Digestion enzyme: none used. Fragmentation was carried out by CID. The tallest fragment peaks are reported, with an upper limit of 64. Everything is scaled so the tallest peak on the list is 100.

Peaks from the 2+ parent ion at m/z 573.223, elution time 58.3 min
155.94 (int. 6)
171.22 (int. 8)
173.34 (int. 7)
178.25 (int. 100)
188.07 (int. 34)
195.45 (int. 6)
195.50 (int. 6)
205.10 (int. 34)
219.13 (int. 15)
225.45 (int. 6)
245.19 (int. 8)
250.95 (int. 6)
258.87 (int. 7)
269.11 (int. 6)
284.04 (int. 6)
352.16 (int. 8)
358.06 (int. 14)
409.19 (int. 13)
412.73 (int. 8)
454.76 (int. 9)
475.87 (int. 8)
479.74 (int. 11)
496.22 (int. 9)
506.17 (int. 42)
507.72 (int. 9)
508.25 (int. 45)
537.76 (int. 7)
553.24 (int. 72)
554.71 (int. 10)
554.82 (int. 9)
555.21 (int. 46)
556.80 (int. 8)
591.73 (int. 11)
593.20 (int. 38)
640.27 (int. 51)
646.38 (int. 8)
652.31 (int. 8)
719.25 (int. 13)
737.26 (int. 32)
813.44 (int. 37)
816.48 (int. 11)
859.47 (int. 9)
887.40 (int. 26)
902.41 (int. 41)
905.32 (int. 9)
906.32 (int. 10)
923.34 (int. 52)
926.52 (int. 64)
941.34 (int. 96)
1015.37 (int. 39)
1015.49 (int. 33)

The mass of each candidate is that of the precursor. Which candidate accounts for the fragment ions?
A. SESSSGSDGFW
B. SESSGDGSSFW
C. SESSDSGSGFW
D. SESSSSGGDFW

(C)
The matched b and y ions number 5 for A, 3 for B, 10 for C and 3 for D.

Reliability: almost certain, 99%
Peak labels: 205.10 y(1), 352.16 y(2), 409.19 y(3), 496.22 y(4), 553.24 y(5), 640.27 y(6), 506.17 b(5), 593.20 b(6), 737.26 b(8), 941.34 b(10), 719.25 b(8)-18, 923.34 b(10)-18